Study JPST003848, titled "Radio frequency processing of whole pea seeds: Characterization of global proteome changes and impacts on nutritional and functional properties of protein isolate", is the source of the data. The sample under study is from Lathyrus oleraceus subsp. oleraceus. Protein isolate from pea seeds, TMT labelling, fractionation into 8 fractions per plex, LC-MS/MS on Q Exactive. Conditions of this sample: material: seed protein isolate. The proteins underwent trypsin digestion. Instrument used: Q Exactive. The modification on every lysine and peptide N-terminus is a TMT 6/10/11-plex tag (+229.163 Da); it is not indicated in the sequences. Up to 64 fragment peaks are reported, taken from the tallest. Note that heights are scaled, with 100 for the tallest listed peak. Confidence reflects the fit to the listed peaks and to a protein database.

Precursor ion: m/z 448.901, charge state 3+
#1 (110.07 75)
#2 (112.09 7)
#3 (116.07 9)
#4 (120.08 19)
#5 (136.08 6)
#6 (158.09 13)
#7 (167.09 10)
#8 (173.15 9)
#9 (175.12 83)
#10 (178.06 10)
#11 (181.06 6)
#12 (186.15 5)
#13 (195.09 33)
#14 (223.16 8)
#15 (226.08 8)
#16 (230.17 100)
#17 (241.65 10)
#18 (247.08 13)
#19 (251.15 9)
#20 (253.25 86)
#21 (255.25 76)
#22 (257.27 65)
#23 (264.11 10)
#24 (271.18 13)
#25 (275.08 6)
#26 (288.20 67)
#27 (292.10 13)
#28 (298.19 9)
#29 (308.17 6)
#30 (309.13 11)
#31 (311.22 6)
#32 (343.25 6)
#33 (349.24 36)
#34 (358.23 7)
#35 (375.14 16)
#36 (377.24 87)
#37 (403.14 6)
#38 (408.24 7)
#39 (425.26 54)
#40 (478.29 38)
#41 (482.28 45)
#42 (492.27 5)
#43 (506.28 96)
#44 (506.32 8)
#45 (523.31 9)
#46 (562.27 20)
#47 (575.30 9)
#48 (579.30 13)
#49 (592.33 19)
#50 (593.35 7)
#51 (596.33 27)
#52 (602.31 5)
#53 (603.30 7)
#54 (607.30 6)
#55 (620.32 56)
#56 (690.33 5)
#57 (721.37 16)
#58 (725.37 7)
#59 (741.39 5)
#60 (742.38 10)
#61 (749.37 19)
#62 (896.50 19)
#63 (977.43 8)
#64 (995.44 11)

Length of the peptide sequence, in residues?
9 residues.

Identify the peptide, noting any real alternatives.
FENENGHIR
Probability: 0.99

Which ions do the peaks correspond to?
H immonium (110.07), R-NH3 immonium (112.09), F immonium (120.08), y1-NH3 (158.09), int(GH-CO) (167.09), y1 (175.12), int(GH) (195.09), int(HI-CO) (223.16), intact tag (230.17), y4(2+) (241.65), int(HI) (251.15), y2-NH3 (271.18), y2 (288.20), int(GHI) (308.17), int(NGH) (309.13), a1 (349.24), b1 (377.24), y3-NH3 (408.24), y3 (425.26), a2 (478.29), y4 (482.28), b2 (506.28), y5-NH3 (579.30), a3 (592.33), y5 (596.33), b3-H2O (602.31), b3-NH3 (603.30), b3 (620.32), a4 (721.37), y6 (725.37), b4 (749.37)

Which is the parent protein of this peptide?
Convicilin (CVCA, P13915, Pisum sativum), residues 166 to 174 (not unique: other genes encoding it, 15).

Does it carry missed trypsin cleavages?
No, none.

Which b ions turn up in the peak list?
b1, b2, b3 and b4.

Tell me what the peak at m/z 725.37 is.
Identity of m/z 725.37: y6 - the last 6 residues (ENGHIR), charge 1+.